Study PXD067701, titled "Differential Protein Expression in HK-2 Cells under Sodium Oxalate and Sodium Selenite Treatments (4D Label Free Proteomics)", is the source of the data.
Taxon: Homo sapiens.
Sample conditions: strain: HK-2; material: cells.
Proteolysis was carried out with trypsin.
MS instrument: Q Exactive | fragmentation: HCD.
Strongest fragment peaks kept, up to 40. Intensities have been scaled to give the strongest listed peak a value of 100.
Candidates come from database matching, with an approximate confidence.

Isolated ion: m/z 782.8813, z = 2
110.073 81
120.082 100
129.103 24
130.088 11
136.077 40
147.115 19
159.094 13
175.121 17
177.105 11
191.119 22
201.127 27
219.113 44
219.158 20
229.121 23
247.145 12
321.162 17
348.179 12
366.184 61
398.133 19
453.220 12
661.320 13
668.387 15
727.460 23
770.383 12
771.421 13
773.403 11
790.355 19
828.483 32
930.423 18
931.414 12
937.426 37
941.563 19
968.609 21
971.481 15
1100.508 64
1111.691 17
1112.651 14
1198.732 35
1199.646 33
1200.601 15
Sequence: FAFVYFENVDDAK (0.99)
Modified residues: none | Chemical formula: C75H101N15O22 | Calculated monoisotopic mass: 1563.7246 Da | Error: +15.0 ppm | Share of listed intensity explained: 49% | Backbone bonds with an ion: 7 of 12 | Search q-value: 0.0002 | Observed mass: 1563.748 Da | Peptide ends: one end was not made by the enzyme
Peak assignments: 147.115: y1+, 661.320: y6+, 790.355: y7+, 937.426: y8+, 1100.508: y9+, 219.113: b2+, 366.184: b3+, 129.103: y1-H2O+, 130.088: y1-NH3+, 201.127: y2-NH3+, 348.179: b3-H2O+, 191.119: a2+, 247.145: int. FV, 120.082: Imm-F, 136.077: Imm-Y